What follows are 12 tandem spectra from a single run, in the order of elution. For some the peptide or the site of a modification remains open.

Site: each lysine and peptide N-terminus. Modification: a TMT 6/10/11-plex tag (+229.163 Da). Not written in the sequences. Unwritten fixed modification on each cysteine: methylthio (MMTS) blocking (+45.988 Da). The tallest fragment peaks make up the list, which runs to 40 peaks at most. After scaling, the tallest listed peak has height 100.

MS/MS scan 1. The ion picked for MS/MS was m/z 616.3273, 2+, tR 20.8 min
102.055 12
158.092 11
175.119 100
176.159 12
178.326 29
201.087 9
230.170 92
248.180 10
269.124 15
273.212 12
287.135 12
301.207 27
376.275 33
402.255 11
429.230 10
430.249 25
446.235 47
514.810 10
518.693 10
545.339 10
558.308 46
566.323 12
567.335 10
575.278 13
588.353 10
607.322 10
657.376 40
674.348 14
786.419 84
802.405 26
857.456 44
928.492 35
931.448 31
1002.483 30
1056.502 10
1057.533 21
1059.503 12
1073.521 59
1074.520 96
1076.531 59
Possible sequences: {"AQ(+0.98)QVEAAER": "firm"}
Chemical formula: C48[13C]4H87N14[15N]O19 | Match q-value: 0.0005 | From protein: Plectin (Plec, Q9QXS1) | Stretches of unproven order: none
Assigned peaks:
175.119 y1
230.170 intact tag
786.419 b5
446.235 y4
558.308 b3
857.456 b6
657.376 b4
928.492 b7
931.448 y8
301.207 b1
802.405 y7
430.249 b2
1057.533 b8
674.348 y6
575.278 y5
273.212 a1
102.055 E immonium
287.135 y2-NH3
158.092 y1-NH3
402.255 a2
607.322 parent-H2O 2+
201.087 EA internal

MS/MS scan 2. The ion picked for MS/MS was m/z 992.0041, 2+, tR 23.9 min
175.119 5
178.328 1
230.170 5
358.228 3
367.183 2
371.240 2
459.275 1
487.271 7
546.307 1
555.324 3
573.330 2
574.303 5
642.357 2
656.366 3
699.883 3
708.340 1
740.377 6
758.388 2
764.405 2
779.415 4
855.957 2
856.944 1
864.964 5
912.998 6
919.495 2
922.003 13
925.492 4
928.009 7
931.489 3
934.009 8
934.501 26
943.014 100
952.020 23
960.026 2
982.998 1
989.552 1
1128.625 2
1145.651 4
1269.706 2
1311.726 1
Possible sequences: {"QQ(+0.98)S(+79.97)PSPIRHSPSPVR": "good"}
Chemical formula: C79[13C]4H137N25[15N]O28P | From protein: Titin (Ttn, A2ASS6) | Stretches of unproven order: S3-S5, P6-R8, P11-S12, P13-V14
Assigned peaks:
943.014 parent-H3PO4 2+
487.271 b2
740.377 b5-H3PO4
175.119 y1
230.170 intact tag
1145.651 y10
779.415 y7
656.366 y12-H2O 2+
358.228 b1
699.883 y13-H3PO4 2+
555.324 y5
642.357 y6
371.240 y3
573.330 y10 2+
764.405 y14-H3PO4 2+
855.957 b14-H3PO4 2+
1128.625 y10-NH3
982.998 parent-H2O 2+
1311.726 y12-H2O
459.275 a2

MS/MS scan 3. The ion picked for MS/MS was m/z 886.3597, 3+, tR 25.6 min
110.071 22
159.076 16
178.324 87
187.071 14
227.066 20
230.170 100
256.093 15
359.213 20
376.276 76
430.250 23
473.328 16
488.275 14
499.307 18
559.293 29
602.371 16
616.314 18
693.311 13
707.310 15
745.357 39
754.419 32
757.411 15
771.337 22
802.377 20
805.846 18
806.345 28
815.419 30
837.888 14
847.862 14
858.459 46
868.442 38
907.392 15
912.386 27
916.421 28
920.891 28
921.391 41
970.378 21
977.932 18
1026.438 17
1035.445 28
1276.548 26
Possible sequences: {"EAEGEGNTGSDHQS(+79.97)TELDGTQDA": "fair", "EAEGEGNTGSDHQST(+79.97)ELDGTQDA": "speculative"}
Positional isomers that this scan does not fully resolve.
From protein: Isoform 2 of Sarcalumenin (Srl, Q7TQ48-1)
Assigned peaks, assuming the first:
230.170 intact tag
921.391 b16-H3PO4 2+ 13C
745.357 b5
559.293 b3
920.891 b16-H3PO4 2+
806.345 b14-H3PO4 2+ 13C
916.421 b7
1276.548 b11
430.250 b2
771.337 b13 2+
110.071 H immonium
359.213 b1
802.377 b6
805.846 b14-H3PO4 2+
616.314 b4
707.310 b12 2+
187.071 y2-H2O

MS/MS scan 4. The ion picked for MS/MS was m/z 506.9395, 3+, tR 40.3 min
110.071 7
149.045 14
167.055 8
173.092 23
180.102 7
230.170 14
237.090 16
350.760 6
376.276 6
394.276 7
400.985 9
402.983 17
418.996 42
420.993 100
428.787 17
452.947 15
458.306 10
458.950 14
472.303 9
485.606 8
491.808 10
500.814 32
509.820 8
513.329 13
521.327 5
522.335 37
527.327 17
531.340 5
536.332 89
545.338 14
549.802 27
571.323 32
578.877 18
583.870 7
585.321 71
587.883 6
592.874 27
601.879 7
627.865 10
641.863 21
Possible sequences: {"KISS(+79.97)SGALM(+15.99)A": "good", "KIS(+79.97)SSGALM(+15.99)A": "speculative", "KISSS(+79.97)GALM(+15.99)A": "speculative"}
Positional isomers that this scan does not fully resolve.
Chemical formula: C56[13C]8H114N13[15N]2O22PS | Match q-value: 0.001 | From protein: Myosin light chain kinase 2, skeletal/cardiac muscle (Mylk2, Q8VCR8) | Stretches of unproven order: K1-I2, S4-G6, M9-A10
Assigned peaks, assuming the first:
536.332 b7-H3PO4 2+
585.321 b7 2+
500.814 b6-H3PO4 2+
592.874 b8-H3PO4 2+
549.802 b6 2+
173.092 y2-CH4SO
641.863 b8 2+
428.787 b4-H3PO4 2+
237.090 y2
230.170 intact tag
472.303 b5-H3PO4 2+
485.606 parent-CH4SO 3+
394.276 b3 2+
350.760 b2 2+

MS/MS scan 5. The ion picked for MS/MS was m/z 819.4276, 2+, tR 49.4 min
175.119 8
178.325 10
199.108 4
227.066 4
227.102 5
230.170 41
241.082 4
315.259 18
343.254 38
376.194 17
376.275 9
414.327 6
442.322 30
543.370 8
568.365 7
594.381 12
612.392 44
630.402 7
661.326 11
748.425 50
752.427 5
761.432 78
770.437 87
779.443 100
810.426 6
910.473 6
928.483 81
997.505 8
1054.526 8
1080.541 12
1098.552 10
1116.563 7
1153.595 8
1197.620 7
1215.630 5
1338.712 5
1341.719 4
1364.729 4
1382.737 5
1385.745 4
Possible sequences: {"LVTSPGLGVQ(+0.98)GS(+79.97)GR": "fair"}
Assigned peaks:
770.437 parent-H3PO4 2+
612.392 b4-H2O
230.170 intact tag
343.254 b1
442.322 b2
315.259 a1
1098.552 y12-H3PO4
175.119 y1
543.370 b3
997.505 y11-H3PO4
1197.620 y13-H3PO4
630.402 b4
414.327 a2
810.426 parent-H2O 2+
910.473 y10-H3PO4

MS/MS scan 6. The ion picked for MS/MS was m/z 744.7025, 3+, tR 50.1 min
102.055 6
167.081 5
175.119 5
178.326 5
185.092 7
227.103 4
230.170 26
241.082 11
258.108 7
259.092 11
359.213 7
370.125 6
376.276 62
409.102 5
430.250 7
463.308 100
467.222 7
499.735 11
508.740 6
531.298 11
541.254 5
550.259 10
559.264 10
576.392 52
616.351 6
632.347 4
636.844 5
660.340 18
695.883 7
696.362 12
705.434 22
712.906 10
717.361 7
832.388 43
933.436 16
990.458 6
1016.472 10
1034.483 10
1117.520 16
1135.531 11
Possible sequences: {"EATEGDTTTLQCELSK isolated at M+2": "good", "EATEGDTTTLQ(+0.98)CELSK isolated at M+1": "speculative"}
The extra dalton could be deamidation or an isotope peak.
Chemical formula: C86[13C]8H158N20[15N]2O35S2 | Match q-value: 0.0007 | From protein: Obscurin (Obscn, A2AAJ9) | Stretches of unproven order: L10-C12
Assigned peaks, assuming the first:
463.308 y2
376.276 y1
576.392 y3
832.388 b6
230.170 intact tag
705.434 y4
660.340 b4
1117.520 b9-H2O
933.436 b7
531.298 b3
1135.531 b9
1034.483 b8
1016.472 b8-H2O
717.361 b5
430.250 b2
359.213 b1
102.055 E immonium
632.347 a4

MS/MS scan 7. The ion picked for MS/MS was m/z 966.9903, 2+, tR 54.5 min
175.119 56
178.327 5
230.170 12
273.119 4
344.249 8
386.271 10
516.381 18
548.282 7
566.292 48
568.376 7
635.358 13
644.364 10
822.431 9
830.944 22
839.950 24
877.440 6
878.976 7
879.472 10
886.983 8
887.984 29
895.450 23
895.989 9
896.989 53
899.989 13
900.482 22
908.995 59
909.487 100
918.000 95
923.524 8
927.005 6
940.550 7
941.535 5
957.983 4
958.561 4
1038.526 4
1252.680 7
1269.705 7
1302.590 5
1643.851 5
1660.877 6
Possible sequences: {"RLSRT(+79.97)DLTDYLN(+0.98)R": "fair"}
Assigned peaks:
918.000 parent-H3PO4 2+
175.119 y1
566.292 y4
895.450 y7
830.944 b12-H3PO4 2+
635.358 b9-H3PO4 2+
230.170 intact tag
386.271 b1
548.282 y4-H2O
940.550 b6-H3PO4
568.376 b3-H2O
1269.705 b9-H3PO4
877.440 y7-H2O
1660.877 b12-H3PO4
957.983 parent-H2O 2+
1038.526 b6
273.119 y2-NH3

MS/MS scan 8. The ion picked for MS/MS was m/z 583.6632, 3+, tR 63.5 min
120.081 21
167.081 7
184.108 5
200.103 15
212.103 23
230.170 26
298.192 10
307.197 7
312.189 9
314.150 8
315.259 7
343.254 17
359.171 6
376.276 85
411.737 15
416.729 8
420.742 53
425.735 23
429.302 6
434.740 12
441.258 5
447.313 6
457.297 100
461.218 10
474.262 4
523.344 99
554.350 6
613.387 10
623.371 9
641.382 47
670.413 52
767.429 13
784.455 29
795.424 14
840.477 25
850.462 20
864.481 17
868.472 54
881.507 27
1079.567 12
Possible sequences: {"LNPSAS(-18.01)SPNFFK": "speculative", "LNPSASS(-18.01)PNFFK": "speculative", "LNPS(-18.01)ASSPNFFK": "speculative"}
Positional isomers that this scan does not fully resolve.
From protein: TBC1 domain family member 1 (Tbc1d1, Q60949)
Assigned peaks, assuming the first:
457.297 b2
523.344 y2
376.276 y1
868.472 b7
670.413 y3
641.382 b4
784.455 y4
881.507 y5
230.170 intact tag
840.477 a7
212.103 NP internal
120.081 F immonium
850.462 b7-H2O
864.481 y5-NH3
343.254 b1
767.429 y4-NH3
1079.567 b9
613.387 a4
623.371 b4-H2O
315.259 a1
554.350 b3
429.302 a2
359.171 PNF internal
184.108 NP-CO internal
441.258 y5 2+

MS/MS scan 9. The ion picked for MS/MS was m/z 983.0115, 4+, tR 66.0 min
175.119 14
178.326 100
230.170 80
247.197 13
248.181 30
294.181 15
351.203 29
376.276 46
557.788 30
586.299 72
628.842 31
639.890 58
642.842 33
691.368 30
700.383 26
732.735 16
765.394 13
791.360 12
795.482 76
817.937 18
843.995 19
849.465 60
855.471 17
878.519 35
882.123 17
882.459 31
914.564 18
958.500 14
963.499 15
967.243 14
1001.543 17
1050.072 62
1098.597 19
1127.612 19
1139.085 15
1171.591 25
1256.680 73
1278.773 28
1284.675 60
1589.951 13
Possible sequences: {"RGSGTPEAEGLPPVGPPPCPS(+79.97)PTLPGPLPTPSRK isolated at M+1": "good"}
Chemical formula: C165[13C]8H282N43[15N]2O52PS2 | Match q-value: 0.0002 | From protein: calcium/calmodulin-dependent protein kinase (Camk2b, Q5SVJ0) | Stretches of unproven order: R1-E9, P13-G15, P16-S21, P22-L24, P25-L28, P29-R33
Assigned peaks:
230.170 intact tag
795.482 y13 2+
1256.680 a11
586.299 b10 2+
1050.072 y18-H3PO4 2+
1284.675 b11
639.890 y10 2+
376.276 y1
878.519 y15-H3PO4 2+
642.842 b11 2+
882.459 y23 3+ 13C
691.368 b12 2+
557.788 b9 2+
351.203 PPVG internal
1278.773 y10
1171.591 b10
1098.597 y19-H3PO4 2+
914.564 y6
817.937 b15 2+
882.123 y23 3+
1001.543 y17-H3PO4 2+
294.181 PPV internal
765.394 y19 3+
1589.951 y13

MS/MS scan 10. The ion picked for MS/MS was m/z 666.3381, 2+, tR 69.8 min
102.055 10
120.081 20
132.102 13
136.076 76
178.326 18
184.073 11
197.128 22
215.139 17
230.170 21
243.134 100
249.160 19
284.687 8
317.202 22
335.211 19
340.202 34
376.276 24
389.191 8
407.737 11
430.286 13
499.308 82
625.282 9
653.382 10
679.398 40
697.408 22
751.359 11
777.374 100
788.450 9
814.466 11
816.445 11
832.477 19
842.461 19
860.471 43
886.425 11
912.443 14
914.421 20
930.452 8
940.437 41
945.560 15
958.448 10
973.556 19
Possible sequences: {"SLS(+79.97)PTYIEL": "firm"}
Chemical formula: C55[13C]4H96N10[15N]O21P | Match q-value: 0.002 | From protein: Titin (Ttn, A2ASS6) | Stretches of unproven order: S3-Y6, I7-E8
Assigned peaks:
777.374 b5-H2O
243.134 y2-H2O
499.308 b3-H3PO4
136.076 Y immonium
860.471 b6-H3PO4
940.437 b6-H2O
697.408 b5-H3PO4
317.202 b1
230.170 intact tag
973.556 b7-H3PO4
132.102 y1
430.286 b2
958.448 b6
102.055 E immonium
930.452 a6

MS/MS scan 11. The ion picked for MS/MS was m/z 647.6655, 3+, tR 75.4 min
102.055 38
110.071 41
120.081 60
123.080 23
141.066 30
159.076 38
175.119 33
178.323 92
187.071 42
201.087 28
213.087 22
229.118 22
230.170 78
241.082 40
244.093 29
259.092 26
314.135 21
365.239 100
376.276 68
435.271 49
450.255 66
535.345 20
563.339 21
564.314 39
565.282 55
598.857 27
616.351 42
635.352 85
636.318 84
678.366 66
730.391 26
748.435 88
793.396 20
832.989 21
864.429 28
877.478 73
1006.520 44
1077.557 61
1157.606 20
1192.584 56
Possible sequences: {"ADGYIDAEELAEIFR": "firm"}
Chemical formula: C84[13C]4H134N19[15N]O29 | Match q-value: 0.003 | From protein: Troponin C, skeletal muscle (Tnnc2, P20801) | Stretches of unproven order: A1-Y4, I13-F14
Assigned peaks:
748.435 y6
635.352 y5
636.318 b4
230.170 intact tag
877.478 y7
1077.557 y9
120.081 F immonium
1192.584 y10
435.271 y3
1006.520 y8
564.314 y4
102.055 E immonium
175.119 y1
864.429 b6

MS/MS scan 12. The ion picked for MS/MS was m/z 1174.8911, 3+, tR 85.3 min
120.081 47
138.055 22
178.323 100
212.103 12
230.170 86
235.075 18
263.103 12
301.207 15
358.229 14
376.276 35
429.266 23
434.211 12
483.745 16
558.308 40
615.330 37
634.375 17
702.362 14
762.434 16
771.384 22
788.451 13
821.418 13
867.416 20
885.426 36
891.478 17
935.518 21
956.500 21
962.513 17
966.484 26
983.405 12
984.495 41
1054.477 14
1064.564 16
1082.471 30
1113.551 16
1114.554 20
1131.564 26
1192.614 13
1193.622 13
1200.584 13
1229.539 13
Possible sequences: {"AGAEGSS(+79.97)NVFSM(+15.99)FDQTQIQEFKEAFTV": "good"}
Chemical formula: C147[13C]8H235N34[15N]2O53PS | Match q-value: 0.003 | From protein: Myosin regulatory light chain 11 (Myl11, P97457) | Stretches of unproven order: S7-N8, S11-V27
Assigned peaks:
230.170 intact tag
120.081 F immonium
984.495 b9-H3PO4
558.308 b4
615.330 b5
885.426 b8-H3PO4
1082.471 b9
1131.564 b10-H3PO4
429.266 b3
771.384 b7-H3PO4
634.375 EFK internal
762.434 QEFK internal
301.207 b1
1054.477 a9
702.362 b6
358.229 b2
1229.539 b10
983.405 b8

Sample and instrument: Sample source (organism): Mus musculus. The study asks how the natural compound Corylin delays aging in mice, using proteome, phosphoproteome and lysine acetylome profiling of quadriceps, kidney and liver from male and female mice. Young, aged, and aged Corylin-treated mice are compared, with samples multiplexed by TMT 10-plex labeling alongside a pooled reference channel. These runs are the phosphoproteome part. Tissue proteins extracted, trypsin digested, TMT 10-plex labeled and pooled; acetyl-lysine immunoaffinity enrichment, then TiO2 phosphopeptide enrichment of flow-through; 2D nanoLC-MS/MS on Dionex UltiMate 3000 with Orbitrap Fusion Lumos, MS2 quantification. Sample conditions: strain: C57BL/6J; material: quadriceps muscle; extract: TiO2 phosphopeptide enrichment (acetyl-lysine flow-through); sex: male; mixed groups: young, aged, aged + Corylin, pooled reference. Proteins were digested with trypsin. The instrument in this experiment was Orbitrap Fusion Lumos.